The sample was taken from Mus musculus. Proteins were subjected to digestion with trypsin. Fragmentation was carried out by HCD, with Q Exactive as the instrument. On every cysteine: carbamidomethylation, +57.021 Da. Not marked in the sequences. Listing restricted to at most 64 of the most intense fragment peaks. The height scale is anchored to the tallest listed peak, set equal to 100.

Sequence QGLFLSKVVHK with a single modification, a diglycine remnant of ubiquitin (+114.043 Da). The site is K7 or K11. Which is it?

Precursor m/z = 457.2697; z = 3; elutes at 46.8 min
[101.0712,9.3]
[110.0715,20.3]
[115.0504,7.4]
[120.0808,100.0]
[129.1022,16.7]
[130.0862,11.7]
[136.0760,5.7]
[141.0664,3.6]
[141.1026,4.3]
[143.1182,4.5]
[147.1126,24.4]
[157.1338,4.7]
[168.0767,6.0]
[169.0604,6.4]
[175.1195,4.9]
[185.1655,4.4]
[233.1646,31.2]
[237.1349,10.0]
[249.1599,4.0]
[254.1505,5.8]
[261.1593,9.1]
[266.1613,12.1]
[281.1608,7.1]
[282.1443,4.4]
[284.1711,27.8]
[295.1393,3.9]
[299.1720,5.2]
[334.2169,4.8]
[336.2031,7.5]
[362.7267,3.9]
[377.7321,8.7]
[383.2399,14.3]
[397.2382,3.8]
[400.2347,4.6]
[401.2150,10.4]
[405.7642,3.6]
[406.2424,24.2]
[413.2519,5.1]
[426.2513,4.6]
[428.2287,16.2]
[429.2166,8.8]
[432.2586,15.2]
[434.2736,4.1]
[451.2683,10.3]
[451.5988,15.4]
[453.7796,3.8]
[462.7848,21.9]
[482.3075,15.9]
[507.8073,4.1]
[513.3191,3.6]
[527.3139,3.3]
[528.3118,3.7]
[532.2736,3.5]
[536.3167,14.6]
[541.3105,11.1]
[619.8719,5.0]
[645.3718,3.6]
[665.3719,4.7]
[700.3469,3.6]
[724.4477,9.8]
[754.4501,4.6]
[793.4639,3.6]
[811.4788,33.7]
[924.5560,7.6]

y1 at 147.1126, y2 at 284.1711 and y4 at 482.3075 can be matched with the modification on K7, but not with it on K11. The residue carrying it is K7: QGLFLSK[GG]VVHK.

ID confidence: 99%
Fragment matches:
101.0712 a1
110.0715 immonium H
120.0808 immonium F
129.1022 y1-H2O
130.0862 y1-NH3
147.1126 y1
168.0767 b2-H2O
169.0604 b2-NH3
233.1646 int. LF-CO
237.1349 int. VH
261.1593 int. LF
266.1613 y2-H2O
281.1608 b3-H2O
282.1443 b3-NH3
284.1711 y2
299.1720 b3
336.2031 int. VVH
362.7267 y5++
383.2399 y3
397.2382 y6-H2O++
406.2424 y6++
428.2287 b4-H2O
429.2166 b4-NH3
451.2683 parent-H2O+++
451.5988 parent-NH3+++
453.7796 y7-H2O++
462.7848 y7++
482.3075 y4
527.3139 y8-H2O++
528.3118 int. SK[GG]VV
536.3167 y8++
541.3105 b5-H2O
724.4477 y5
793.4639 y6-H2O
811.4788 y6
924.5560 y7